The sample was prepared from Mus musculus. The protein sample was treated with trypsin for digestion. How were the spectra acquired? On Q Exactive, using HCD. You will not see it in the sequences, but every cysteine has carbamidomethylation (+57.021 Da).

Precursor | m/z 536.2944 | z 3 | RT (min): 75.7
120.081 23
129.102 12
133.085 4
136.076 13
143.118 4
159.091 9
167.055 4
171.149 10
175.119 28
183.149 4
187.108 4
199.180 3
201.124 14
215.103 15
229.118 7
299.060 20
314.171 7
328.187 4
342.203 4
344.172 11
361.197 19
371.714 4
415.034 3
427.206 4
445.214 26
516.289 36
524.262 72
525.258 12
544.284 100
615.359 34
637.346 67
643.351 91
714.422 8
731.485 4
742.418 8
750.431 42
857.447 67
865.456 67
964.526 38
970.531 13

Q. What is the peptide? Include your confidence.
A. RGSGSVVVDLLYWR
Confidence: almost certain, 99%
Other possibilities: none

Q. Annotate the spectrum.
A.
m/z 136.076: imm(Y)
m/z 159.091: imm(W)
m/z 175.119: y1
m/z 187.108: internal SV
m/z 201.124: internal DL-28
m/z 215.103: internal VD
m/z 229.118: internal DL
m/z 314.171: internal VVD
m/z 328.187: internal VDL
m/z 342.203: internal DLL
m/z 344.172: y2-17
m/z 361.197: y2
m/z 371.714: b8(2+)
m/z 427.206: b5-18
m/z 445.214: b5
m/z 516.289: a6
m/z 524.262: y3
m/z 544.284: b6
m/z 615.359: a7
m/z 637.346: y4
m/z 643.351: b7
m/z 714.422: a8
m/z 742.418: b8
m/z 750.431: y5
m/z 857.447: b9
m/z 865.456: y6
m/z 964.526: y7
m/z 970.531: b10

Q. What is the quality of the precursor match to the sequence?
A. Calc. m/z 536.2949, error -0.8 ppm.